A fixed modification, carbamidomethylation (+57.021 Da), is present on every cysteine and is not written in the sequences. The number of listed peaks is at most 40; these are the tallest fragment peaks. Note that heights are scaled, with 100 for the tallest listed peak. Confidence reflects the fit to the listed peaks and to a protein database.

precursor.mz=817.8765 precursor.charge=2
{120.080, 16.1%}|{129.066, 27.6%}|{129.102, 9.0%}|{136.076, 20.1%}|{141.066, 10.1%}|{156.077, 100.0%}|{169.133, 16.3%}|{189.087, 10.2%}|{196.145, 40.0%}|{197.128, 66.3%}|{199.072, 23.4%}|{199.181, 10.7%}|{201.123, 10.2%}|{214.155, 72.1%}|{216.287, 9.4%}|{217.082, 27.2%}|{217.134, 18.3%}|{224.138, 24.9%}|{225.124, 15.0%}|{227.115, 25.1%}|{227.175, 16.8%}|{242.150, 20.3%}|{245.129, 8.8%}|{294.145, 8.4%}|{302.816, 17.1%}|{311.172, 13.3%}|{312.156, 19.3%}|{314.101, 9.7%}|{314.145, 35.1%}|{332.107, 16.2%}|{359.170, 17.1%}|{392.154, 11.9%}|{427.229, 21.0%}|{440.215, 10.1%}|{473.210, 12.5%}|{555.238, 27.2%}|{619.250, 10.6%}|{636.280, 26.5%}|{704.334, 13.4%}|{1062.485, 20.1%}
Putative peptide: QLSEDPFNNYLSAH
Estimated confidence: almost certain
Calculated mass: 1633.7372 Da; Precursor mass error: +0.7 ppm; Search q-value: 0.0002; Protein match: 30S ribosomal protein S1 (rpsA, B4ET27); Position in protein: 435-448; Taxon: Proteus mirabilis; Observed mass: 1633.738 Da; Termini: one end was not made by the enzyme; Stretches of unproven order: Q1-L2, S3-N8, N9-Y10
Marked peaks: 120.08 (F immonium); 136.08 (Y immonium); 156.08 (y1); 189.09 (internal SE-CO); 199.07 (internal SE-H2O); 201.12 (internal LS); 214.16 (a2); 217.08 (internal SE); 217.13 (internal PF-CO); 224.14 (b2-H2O); 225.12 (b2-NH3); 227.12 (y2); 242.15 (b2); 245.13 (internal PF); 311.17 (b3-H2O); 312.16 (b3-NH3); 314.15 (y3); 332.11 (internal SED); 359.17 (internal PFN); 392.15 (internal NNY); 427.23 (y4); 440.22 (b4-H2O); 473.21 (internal PFNN); 555.24 (b5-H2O); 636.28 (internal PFNNY); 704.33 (y6)

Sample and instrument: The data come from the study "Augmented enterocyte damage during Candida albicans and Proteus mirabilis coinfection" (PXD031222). The study's record names Candida albicans and Proteus mirabilis HI4320. Sample conditions: strain: HI4320; medium: KBM cell culture medium; treatment: none (unconditioned medium); time: 5 h. The digestion used trypsin. The peptides were measured on Q Exactive HF.